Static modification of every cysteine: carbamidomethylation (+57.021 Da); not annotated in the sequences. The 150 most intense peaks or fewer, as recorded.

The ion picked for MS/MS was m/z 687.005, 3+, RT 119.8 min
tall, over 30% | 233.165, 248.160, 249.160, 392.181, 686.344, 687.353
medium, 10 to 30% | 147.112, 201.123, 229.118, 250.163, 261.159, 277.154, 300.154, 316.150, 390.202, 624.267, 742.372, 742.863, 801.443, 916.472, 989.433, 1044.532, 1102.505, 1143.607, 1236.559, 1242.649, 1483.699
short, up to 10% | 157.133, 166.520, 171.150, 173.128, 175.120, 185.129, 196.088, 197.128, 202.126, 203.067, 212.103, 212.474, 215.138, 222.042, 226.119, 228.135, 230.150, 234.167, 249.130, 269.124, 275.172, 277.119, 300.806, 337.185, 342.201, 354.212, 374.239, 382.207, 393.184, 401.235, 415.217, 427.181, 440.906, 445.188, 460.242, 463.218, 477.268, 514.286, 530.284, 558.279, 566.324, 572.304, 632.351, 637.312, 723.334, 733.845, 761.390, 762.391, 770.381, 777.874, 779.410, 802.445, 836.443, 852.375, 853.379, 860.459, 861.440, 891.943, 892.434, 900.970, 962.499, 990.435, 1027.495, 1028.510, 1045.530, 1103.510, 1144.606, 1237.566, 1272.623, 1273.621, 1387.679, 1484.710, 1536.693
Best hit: YIDLAPNGLLHEVTCDTK
Estimated confidence: 90%
Chemical formula: C90H143N23O30S; Bonds covered: 12 of 17; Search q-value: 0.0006; Source protein: Cytochrome P450 2C12, female-specific (Cyp2c12, P11510); Precursor neutral mass: 2057.993 Da
Annotated peaks:
147.112,y1
230.150,y2-18
248.160,y2
249.160,a2
250.163,a2+i
269.124,int PNG
277.154,b2
300.154,int DLA
342.201,int IDL
382.207,int PNGL
392.181,b3
393.184,b3+i
624.267,y5
632.351,int PNGLLH
723.334,y6
733.845,y13-17^2
742.372,y13^2
770.381,b7-17
777.874,y14^2
852.375,y7
853.379,y7+i
891.943,y16^2
989.433,y8
990.435,y8+i
1102.505,y9
1103.510,y9+i
1272.623,y11
1273.621,y11+i
1483.699,y13
1484.710,y13+i
Apparently also in the isolation window: LFEISDIVVQDPSKDVGAK (3+, m/z 687.37): b2 261.159, y3 275.172, y4 374.239, b3 390.202, y8 801.443, y9 916.472, y10 1044.532

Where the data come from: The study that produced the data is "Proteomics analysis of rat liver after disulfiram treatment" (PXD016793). Material from Rattus norvegicus was analysed. Sample conditions: strain: Sprague-Dawley; material: liver; treatment: none (standard diet alone); dose: 0 mg/kg body weight; medium: standard diet; time: 12 weeks. Enzyme: trypsin. Mass spectrometer: Q Exactive. Fragmentation method: HCD.